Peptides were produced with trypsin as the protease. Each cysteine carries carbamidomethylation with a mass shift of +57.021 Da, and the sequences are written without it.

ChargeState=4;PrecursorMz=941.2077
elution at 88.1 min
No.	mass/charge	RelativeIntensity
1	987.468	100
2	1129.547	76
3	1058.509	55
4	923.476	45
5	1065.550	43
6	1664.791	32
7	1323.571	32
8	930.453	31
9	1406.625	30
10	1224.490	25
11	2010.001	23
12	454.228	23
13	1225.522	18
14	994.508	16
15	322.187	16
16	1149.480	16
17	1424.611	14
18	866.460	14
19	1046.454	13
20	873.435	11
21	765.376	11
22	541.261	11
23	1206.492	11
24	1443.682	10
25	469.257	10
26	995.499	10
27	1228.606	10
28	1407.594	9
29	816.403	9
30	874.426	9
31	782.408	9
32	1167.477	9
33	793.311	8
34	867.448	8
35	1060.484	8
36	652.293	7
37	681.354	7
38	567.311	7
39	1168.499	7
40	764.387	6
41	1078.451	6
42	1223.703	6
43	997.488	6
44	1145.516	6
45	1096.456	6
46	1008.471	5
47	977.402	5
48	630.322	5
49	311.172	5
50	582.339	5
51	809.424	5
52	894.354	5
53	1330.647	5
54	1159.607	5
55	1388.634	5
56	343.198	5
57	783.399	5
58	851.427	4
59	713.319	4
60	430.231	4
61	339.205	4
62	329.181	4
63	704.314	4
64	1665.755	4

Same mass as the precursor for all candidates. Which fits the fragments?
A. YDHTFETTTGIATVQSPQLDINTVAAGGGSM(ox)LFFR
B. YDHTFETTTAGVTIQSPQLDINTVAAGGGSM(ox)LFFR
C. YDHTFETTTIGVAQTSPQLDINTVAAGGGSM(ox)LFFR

B fits best.

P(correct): 99%
Identified fragments: 322.19 -> y2; 469.26 -> y3; 582.34 -> y4; 816.40 -> y6; 873.44 -> y7; 930.45 -> y8; 987.47 -> y9; 1058.51 -> y10; 1129.55 -> y11; 1228.61 -> y12; 1443.68 -> y14; 2010.00 -> y19; 793.31 -> b6; 894.35 -> b7; 1096.46 -> b9; 1167.48 -> b10; 1323.57 -> b12; 1424.61 -> b13; 1665.76 -> b15; 809.42 -> y7-CH4SO; 994.51 -> y10-CH4SO; 977.40 -> b8-H2O; 1078.45 -> b9-H2O; 1149.48 -> b10-H2O; 1206.49 -> b11-H2O; 1406.63 -> b13-H2O; 311.17 -> internal IQS-H2O; 329.18 -> internal IQS; 343.20 -> internal TIQ; 430.23 -> internal TIQS; 454.23 -> internal PQLD; 567.31 -> internal PQLDI; 681.35 -> internal PQLDIN